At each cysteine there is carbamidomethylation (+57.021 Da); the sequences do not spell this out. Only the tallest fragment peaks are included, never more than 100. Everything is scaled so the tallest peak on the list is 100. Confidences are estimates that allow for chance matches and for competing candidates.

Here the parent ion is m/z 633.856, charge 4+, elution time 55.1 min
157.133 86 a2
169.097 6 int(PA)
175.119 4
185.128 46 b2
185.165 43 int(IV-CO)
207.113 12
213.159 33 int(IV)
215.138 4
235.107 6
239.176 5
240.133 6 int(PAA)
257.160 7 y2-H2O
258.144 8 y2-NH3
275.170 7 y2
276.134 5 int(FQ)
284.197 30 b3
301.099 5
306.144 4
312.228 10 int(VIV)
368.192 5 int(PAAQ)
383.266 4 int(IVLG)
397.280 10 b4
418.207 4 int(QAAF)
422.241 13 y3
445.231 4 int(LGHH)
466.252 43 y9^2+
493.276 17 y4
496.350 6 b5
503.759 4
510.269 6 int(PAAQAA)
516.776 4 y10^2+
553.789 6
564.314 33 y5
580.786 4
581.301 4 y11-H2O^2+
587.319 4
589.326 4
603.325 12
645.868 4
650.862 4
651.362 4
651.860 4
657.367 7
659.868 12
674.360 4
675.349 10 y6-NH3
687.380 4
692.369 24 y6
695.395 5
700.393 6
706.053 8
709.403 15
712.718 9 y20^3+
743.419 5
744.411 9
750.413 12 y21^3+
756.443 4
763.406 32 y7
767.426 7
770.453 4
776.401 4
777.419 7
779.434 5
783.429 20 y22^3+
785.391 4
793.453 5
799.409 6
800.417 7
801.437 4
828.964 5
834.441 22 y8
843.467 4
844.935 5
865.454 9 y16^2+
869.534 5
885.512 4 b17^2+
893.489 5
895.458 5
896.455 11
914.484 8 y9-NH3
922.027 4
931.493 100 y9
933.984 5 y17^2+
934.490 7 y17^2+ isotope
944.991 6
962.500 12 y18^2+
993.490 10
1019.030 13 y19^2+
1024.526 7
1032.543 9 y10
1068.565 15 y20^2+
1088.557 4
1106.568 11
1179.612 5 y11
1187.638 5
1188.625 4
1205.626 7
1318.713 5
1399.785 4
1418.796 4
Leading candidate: AIVIVLGHHLGKDFTPAAQAAFQK
Posterior probability: 0.99
Elemental formula: C118H186N32O30
Backbone bonds with an ion: 17 of 23
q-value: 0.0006
Measured neutral mass: 2531.395 Da
Order taken from the database: A1-I2, H9-D13, Q23-K24

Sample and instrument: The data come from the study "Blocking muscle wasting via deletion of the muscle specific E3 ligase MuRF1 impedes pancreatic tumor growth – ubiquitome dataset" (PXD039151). The sample material stems from Mus musculus. The study asks whether the muscle-specific E3 ubiquitin ligase MuRF1 is required for muscle wasting caused by pancreatic cancer. Wild-type and MuRF1 knockout mice received orthotopic KPC pancreatic tumor cells or saline (sham), and tibialis anterior muscles were collected over tumor progression. This dataset covers the ubiquitinome, measured on pooled muscle samples per group. The sample: material: tibialis anterior muscle (pooled); extract: diGly (K-ε-GG) ubiquitin remnant peptide enrichment. The peptides come from proteins digested with trypsin. Acquired on Orbitrap Fusion Lumos with HCD.